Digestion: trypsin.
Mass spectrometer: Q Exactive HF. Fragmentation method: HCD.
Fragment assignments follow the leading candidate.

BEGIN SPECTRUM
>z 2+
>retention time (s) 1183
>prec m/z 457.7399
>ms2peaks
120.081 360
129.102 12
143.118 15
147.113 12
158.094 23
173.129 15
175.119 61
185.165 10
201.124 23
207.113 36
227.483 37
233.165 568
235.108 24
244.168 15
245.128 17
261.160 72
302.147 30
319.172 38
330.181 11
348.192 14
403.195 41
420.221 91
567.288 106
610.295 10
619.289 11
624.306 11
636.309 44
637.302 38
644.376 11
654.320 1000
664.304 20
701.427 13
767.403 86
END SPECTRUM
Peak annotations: imm(F) at 120.081, y1-NH3 at 158.094, internal IS-CO at 173.129, y1 at 175.119, internal IS at 201.124, internal SF-CO at 207.113, a2 at 233.165, internal SF at 235.108, y2-NH3 at 245.128, b2 at 261.160, y3-NH3 at 302.147, y3 at 319.172, b3-H2O at 330.181, b3 at 348.192, y4-NH3 at 403.195, y4 at 420.221, y5 at 567.288, y6-H2O at 636.309, y6 at 654.320, y7 at 767.403
Candidate: FISFTGSR
Confidence: 99%
Close rivals: nothing close
Chemical formula: C42H63N11O12
Error: -0.6 ppm
Explained intensity: 93%
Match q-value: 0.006